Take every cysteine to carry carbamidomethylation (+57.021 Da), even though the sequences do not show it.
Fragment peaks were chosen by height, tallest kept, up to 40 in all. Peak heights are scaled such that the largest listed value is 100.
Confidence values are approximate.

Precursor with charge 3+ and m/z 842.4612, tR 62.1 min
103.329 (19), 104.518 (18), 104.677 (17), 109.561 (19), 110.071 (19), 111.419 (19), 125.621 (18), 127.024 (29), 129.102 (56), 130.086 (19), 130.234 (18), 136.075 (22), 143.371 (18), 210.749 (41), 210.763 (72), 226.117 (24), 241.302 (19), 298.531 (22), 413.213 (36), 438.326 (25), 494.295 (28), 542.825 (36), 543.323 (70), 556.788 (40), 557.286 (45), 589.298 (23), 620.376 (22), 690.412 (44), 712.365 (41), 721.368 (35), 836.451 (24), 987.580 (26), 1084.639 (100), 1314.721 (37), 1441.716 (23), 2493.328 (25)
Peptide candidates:
  DKDKVEFIHVTEPPSLPVFSLK (confidence 0.90)
Modifications: none
Chemical formula: C118H185N27O34
Precursor mass error: +1.6 ppm
Matched intensity: 52%
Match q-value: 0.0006
Protein: Uncharacterized protein LOC116290039 (LOC116290039, A0A6P8H8X8)
Protein positions: 34-55
Stretches of unproven order: D1-H9, T11-E12, P14-L16, P17-V18, F19-K22
What each peak is: 494.295 (y4); 690.412 (y6); 987.580 (y9); 1084.639 (y10); 542.825 (y10^2); 1314.721 (y12); 556.788 (b9^2); 1441.716 (b12); 721.368 (b12^2); 129.102 (y1-H2O); 130.086 (y1-NH3); 226.117 (b2-H2O); 712.365 (b12-H2O^2); 836.451 (p-H2O^3); 110.071 (H immonium); 557.286 (b9^2 M+1)

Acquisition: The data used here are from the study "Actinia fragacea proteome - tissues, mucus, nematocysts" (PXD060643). The sample was prepared from Actinia fragacea. Conditions of this sample: extract: SDT buffer protein extract, trypsin digest. Cleaved with trypsin. Instrument used: Q Exactive HF.